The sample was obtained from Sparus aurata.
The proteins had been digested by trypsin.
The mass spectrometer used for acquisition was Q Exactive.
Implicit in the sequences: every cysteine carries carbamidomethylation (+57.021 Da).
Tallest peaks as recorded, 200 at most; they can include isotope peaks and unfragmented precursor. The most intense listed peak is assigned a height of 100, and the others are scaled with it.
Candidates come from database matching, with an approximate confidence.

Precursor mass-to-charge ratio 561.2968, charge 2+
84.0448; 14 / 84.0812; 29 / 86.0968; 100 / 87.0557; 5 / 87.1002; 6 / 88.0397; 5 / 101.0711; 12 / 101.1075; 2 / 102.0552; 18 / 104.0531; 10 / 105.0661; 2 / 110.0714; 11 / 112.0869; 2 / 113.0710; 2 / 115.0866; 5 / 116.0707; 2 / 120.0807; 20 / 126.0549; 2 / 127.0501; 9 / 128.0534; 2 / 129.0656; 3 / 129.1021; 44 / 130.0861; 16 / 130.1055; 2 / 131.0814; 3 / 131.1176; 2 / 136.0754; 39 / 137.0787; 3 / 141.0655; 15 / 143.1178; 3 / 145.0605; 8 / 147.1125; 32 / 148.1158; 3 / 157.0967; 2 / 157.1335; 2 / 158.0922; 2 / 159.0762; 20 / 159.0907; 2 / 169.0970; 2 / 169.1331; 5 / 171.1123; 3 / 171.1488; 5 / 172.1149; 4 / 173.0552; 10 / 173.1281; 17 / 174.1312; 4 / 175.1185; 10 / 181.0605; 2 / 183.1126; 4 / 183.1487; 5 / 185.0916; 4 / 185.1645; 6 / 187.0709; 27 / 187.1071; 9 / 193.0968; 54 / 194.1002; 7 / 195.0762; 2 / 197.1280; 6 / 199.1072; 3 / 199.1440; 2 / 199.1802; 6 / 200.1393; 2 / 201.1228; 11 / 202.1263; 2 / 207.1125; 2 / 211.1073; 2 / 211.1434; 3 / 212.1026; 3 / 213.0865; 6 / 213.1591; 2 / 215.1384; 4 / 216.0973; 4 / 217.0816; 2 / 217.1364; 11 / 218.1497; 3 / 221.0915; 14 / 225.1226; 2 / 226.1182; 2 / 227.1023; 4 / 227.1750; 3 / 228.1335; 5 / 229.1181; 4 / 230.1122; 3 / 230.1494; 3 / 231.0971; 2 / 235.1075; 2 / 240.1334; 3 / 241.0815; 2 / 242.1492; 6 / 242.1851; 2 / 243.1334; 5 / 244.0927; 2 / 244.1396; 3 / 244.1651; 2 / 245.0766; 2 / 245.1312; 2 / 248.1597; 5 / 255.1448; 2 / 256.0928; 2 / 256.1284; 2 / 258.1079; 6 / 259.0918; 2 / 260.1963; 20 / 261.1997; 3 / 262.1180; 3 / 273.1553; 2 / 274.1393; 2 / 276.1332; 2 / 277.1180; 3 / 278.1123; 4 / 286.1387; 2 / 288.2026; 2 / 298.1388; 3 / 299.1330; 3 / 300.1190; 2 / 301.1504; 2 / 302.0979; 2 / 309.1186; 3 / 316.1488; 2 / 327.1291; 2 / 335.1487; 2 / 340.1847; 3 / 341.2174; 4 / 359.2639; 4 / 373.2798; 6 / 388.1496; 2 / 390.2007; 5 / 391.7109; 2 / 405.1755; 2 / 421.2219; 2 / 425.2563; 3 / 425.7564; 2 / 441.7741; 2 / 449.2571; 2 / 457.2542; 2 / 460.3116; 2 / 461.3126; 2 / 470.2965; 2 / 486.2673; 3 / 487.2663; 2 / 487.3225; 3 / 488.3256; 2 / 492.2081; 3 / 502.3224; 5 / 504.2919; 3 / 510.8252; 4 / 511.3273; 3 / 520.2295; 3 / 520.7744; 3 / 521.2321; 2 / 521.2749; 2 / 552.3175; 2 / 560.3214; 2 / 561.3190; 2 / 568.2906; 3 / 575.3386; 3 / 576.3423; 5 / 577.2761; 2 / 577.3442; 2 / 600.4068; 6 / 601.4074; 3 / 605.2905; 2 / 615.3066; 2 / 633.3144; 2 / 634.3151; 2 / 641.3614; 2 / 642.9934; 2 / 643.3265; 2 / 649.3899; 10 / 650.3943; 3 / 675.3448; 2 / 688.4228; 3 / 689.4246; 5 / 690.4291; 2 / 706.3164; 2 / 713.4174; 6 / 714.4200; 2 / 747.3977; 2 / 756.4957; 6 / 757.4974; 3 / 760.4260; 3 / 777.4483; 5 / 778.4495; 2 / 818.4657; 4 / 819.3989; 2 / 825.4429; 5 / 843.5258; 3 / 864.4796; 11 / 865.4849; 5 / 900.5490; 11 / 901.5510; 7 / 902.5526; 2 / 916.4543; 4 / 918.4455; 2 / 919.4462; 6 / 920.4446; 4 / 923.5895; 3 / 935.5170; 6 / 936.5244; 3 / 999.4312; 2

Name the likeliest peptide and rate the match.
ADASQFELLK
How sure: very high, 99%
Next best: none close

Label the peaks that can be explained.
84.04 (immonium E-H2O) | 84.08 (immonium K-NH3) | 86.10 (immonium L/I) | 87.10 (immonium L/I iso1) | 88.04 (immonium D) | 101.07 (immonium Q) | 101.11 (immonium K) | 102.06 (immonium E) | 120.08 (immonium F) | 129.10 (y1-H2O) | 130.09 (y1-NH3) | 130.11 (y1-H2O iso1) | 147.11 (y1) | 148.12 (y1 iso1) | 159.08 (a2) | 187.07 (b2) | 230.11 (a3) | 242.19 (y2-H2O) | 258.11 (b3) | 260.20 (y2) | 261.20 (y2 iso1) | 327.13 (b4-H2O) | 373.28 (y3) | 390.20 (int. FEL) | 405.18 (int. QFE) | 492.21 (int. SQFE) | 502.32 (y4) | 649.39 (y5) | 650.39 (y5 iso1) | 760.43 (y6-NH3) | 777.45 (y6) | 778.45 (y6 iso1) | 864.48 (y7) | 865.48 (y7 iso1) | 935.52 (y8) | 936.52 (y8 iso1)
Another precursor seems to contribute: GYGSGVIQVLK (2+, m/z 560.82): 221.09 (b2) | 278.11 (b3) | 359.26 (y3) | 487.32 (y4) | 521.23 (b6) | 600.41 (y5) | 634.32 (b7) | 756.50 (y7) | 843.53 (y8) | 900.55 (y9)